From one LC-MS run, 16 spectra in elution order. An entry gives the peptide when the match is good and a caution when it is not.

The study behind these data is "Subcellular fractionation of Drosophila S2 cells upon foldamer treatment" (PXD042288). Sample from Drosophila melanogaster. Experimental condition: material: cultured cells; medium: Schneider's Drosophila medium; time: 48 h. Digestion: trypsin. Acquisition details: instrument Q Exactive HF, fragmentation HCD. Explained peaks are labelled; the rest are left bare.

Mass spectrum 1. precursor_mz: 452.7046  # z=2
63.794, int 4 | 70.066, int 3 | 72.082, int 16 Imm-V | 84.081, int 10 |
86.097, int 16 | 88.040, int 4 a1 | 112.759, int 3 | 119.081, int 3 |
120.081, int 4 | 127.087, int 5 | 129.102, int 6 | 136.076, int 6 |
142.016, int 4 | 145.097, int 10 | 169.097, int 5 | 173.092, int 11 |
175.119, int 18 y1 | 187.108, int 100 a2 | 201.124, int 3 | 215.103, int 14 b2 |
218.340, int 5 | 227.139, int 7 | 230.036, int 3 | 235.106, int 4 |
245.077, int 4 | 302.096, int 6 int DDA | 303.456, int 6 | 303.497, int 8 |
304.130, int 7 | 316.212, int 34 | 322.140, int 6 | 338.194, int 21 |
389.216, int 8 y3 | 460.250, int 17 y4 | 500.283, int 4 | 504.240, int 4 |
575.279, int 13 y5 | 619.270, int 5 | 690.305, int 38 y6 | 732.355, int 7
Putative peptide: DVDDAVDR 0.90
Theoretical neutral mass: 903.3934 Da | Order not shown by the fragments: D1-V2, V6-D7

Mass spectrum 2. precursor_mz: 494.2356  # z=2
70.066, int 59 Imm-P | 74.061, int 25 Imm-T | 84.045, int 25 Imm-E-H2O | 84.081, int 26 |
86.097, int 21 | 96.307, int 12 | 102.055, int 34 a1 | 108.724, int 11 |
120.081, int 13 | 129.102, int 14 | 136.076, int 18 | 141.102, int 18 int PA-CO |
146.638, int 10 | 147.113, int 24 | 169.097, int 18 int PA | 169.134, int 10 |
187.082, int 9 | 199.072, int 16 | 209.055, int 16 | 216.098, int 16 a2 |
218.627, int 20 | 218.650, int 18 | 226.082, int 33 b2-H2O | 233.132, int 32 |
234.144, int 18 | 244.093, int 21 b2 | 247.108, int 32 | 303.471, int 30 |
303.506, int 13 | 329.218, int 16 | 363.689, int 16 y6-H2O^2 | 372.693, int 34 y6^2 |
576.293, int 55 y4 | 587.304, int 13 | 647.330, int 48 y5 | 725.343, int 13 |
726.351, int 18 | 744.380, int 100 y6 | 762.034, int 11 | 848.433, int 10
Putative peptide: ENPATNWR 0.50

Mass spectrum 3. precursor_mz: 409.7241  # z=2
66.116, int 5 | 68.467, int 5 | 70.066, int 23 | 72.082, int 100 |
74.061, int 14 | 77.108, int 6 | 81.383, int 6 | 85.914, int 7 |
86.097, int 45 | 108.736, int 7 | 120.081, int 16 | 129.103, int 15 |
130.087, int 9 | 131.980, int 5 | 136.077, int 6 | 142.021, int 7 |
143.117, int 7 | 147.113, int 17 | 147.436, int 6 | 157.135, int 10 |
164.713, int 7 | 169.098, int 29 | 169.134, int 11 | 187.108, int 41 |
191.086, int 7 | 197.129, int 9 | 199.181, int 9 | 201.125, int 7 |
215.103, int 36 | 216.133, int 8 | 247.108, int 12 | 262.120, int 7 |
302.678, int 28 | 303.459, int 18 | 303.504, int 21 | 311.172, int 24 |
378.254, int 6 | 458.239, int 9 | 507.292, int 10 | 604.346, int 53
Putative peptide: no peptide assigned

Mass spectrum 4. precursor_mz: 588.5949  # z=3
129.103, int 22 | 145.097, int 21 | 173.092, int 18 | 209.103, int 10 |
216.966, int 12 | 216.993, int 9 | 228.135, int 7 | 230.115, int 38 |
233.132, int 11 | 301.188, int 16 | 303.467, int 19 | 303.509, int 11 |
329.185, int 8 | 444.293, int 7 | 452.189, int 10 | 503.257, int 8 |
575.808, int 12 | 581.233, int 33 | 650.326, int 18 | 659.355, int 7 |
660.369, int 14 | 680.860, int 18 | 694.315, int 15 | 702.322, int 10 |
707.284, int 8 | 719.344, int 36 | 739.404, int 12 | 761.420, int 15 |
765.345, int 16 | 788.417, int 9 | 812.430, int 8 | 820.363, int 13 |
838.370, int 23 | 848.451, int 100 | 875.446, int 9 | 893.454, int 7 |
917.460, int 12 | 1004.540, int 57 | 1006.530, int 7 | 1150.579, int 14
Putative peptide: no confident match
Seems to contain ions of: TAGVSTTDLVGR (2+, m/z 588.82): 173.092: b2 | 230.115: b3 | 329.185: b4 | 444.293: y4 | 660.369: y6 | 761.420: y7 | 848.451: y8 | 1004.540: y10

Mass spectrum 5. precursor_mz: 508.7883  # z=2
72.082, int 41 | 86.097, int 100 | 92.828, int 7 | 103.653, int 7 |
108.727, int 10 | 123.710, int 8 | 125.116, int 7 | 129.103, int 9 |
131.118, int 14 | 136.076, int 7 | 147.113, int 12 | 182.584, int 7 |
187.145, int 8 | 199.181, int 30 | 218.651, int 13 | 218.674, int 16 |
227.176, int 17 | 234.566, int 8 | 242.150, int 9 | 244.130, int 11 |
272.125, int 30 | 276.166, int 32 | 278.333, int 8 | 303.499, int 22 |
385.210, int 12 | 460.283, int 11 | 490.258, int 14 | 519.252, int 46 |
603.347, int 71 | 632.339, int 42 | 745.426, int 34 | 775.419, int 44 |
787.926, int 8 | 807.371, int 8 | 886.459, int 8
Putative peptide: not identified

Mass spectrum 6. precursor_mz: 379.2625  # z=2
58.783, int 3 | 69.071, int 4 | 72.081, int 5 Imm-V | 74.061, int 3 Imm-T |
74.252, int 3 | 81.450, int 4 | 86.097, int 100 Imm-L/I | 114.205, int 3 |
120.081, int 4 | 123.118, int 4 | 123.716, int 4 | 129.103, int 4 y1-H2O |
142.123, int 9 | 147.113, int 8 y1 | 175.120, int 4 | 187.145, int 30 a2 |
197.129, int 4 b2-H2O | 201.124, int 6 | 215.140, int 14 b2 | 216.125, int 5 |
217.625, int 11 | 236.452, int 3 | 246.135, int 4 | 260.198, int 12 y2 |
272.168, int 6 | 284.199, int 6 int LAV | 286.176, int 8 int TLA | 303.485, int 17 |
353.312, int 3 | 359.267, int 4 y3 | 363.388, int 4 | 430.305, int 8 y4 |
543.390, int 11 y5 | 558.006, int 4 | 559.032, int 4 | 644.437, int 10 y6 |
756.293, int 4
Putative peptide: ITLAVLK 0.98
Theoretical neutral mass: 756.5109 Da | Order not shown by the fragments: none

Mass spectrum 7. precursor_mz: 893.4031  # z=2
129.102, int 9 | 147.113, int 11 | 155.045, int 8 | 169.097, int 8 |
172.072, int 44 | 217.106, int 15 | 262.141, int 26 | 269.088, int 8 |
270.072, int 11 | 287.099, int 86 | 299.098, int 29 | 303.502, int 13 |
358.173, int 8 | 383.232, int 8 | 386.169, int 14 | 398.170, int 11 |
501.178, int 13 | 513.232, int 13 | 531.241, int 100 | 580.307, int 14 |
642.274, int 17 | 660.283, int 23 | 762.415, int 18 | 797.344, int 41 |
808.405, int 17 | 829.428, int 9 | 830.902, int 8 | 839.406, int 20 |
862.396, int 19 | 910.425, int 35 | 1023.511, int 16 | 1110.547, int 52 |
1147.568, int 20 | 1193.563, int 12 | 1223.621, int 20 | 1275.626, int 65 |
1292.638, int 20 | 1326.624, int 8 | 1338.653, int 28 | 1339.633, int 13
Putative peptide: unknown

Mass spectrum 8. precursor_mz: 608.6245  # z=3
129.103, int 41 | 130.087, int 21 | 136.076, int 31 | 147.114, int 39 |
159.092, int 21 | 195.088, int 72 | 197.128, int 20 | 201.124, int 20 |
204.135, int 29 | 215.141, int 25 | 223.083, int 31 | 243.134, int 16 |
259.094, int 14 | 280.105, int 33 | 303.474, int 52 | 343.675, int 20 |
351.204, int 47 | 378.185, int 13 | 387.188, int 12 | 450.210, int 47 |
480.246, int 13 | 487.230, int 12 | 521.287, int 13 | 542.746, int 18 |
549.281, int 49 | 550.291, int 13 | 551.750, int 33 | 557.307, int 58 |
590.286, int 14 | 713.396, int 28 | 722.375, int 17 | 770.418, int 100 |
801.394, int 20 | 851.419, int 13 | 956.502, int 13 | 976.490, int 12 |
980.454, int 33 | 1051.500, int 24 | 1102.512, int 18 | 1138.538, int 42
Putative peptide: unidentified

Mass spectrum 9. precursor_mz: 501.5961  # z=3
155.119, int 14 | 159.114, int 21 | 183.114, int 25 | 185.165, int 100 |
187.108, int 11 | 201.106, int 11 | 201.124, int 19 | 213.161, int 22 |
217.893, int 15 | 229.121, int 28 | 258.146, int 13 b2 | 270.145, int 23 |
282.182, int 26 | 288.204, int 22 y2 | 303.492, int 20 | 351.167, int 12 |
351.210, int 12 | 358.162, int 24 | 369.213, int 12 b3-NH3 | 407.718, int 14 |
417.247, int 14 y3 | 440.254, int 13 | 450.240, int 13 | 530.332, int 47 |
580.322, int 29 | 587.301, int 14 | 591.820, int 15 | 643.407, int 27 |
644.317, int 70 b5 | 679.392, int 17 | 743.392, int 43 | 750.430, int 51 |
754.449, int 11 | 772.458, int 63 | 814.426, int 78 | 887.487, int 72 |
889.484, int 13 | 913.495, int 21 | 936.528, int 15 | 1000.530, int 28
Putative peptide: KEKEEAELEELR 0.45

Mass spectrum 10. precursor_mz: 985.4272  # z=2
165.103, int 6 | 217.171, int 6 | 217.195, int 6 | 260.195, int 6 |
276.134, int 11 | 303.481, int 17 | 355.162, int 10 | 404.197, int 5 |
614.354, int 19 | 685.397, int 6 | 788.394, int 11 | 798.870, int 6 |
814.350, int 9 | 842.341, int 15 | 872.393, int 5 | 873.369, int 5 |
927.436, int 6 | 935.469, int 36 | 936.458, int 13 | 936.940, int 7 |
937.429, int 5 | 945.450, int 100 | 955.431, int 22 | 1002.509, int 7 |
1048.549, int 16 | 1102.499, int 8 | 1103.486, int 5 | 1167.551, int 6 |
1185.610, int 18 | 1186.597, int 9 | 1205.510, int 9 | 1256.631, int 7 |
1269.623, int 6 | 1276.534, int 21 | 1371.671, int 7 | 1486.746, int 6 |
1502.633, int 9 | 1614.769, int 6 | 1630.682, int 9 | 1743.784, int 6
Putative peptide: no reliable match

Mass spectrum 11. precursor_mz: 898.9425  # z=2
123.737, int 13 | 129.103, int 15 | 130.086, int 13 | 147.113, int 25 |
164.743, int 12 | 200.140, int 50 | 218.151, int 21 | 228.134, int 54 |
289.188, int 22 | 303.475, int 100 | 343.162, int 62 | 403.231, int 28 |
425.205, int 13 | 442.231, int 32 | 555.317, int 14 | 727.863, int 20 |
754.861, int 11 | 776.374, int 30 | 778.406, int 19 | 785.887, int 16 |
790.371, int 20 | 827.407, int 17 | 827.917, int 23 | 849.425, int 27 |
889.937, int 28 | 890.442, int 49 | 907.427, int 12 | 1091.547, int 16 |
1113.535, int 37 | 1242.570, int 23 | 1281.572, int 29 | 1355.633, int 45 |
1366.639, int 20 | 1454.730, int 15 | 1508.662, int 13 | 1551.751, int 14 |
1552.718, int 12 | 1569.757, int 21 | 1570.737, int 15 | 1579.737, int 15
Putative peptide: no peptide assigned

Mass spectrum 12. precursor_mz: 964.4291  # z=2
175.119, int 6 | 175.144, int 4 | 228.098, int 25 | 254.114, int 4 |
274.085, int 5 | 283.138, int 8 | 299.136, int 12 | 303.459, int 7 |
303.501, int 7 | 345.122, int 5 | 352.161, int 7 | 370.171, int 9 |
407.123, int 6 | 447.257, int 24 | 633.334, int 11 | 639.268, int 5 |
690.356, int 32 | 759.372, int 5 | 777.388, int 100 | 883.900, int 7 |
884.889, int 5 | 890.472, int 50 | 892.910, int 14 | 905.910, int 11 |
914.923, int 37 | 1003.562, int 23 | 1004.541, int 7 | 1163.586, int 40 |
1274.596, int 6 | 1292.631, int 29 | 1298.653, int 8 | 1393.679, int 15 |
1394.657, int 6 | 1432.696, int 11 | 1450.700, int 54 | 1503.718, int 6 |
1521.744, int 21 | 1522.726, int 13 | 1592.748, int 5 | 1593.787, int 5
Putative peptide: no confident match

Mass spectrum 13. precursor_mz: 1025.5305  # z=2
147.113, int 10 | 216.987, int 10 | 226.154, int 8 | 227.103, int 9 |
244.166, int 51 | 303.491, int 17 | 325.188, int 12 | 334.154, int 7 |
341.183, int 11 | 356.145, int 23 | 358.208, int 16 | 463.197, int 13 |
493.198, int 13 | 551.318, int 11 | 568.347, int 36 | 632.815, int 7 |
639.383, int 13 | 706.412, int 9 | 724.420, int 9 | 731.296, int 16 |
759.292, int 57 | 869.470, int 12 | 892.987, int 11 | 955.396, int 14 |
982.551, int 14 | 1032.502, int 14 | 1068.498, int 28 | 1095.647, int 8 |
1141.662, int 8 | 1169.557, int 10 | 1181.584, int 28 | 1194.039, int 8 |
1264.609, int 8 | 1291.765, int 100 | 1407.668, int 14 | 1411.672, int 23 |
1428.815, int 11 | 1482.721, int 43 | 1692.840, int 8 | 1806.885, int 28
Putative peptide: unknown

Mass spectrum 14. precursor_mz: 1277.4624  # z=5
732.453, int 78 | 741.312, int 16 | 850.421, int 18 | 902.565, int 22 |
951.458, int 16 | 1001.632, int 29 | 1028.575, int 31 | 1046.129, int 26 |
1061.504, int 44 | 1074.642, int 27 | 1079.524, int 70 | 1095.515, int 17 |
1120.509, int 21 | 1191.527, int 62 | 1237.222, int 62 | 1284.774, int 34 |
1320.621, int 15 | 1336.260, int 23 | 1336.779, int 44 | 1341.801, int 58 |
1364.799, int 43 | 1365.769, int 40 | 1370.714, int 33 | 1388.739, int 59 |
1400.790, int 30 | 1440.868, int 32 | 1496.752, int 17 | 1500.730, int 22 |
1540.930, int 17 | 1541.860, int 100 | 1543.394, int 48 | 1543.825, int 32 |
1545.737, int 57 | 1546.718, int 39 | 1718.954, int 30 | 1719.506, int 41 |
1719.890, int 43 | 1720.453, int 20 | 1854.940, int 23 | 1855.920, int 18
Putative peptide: unassigned

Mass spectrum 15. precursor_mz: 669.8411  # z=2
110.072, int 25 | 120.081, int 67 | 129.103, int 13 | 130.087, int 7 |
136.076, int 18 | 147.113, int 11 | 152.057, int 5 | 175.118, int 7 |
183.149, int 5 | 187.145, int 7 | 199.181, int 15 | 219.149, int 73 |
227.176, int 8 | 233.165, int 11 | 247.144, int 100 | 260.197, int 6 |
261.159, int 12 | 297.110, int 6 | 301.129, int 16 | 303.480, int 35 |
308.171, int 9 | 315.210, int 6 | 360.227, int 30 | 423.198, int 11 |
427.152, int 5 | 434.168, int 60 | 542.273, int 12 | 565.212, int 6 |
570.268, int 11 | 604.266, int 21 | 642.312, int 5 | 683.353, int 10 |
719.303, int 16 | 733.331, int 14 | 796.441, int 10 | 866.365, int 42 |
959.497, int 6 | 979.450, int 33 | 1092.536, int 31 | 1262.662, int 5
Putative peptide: not identified

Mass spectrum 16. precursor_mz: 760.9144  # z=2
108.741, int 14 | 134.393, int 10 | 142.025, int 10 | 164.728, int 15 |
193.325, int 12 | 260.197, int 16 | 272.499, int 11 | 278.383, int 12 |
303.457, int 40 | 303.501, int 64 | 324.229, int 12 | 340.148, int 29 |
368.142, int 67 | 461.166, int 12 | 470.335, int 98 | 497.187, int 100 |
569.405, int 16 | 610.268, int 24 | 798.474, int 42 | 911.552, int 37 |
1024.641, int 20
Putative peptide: no peptide assigned